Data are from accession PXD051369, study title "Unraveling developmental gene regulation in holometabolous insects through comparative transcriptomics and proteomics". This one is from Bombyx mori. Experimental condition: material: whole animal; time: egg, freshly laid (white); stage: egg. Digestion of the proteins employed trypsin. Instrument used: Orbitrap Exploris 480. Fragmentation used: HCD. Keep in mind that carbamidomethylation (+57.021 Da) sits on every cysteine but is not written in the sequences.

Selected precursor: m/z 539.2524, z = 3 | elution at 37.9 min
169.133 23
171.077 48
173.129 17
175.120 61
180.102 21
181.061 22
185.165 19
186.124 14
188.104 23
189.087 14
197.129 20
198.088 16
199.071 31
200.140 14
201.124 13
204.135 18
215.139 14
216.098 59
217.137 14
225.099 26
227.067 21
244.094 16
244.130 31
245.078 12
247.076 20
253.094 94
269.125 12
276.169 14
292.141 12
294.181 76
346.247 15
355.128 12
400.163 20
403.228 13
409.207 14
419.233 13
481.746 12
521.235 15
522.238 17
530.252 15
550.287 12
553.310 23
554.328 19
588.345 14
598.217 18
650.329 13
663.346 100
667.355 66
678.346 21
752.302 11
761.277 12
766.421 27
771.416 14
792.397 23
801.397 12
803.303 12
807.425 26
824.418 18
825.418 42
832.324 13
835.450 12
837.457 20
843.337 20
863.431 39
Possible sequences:
1) QDQDEYAVNSYKR [almost certain]
Modifications: none
Molecular formula: C68H102N20O26
Intensity explained: 24%
Bonds covered: 6 of 12
Residues whose order the peaks leave open: Q1-D2, Q3-Y6, S10-K12
Annotated peaks: 175.120 = y1 | 216.098 = a2 | 227.067 = b2-NH3 | 244.094 = b2 | 355.128 = b3-NH3 | 419.233 = y7++ | 553.310 = y4 | 598.217 = b5-H2O | 650.329 = y5-NH3 | 667.355 = y5 | 761.277 = b6-H2O | 766.421 = y6 | 837.457 = y7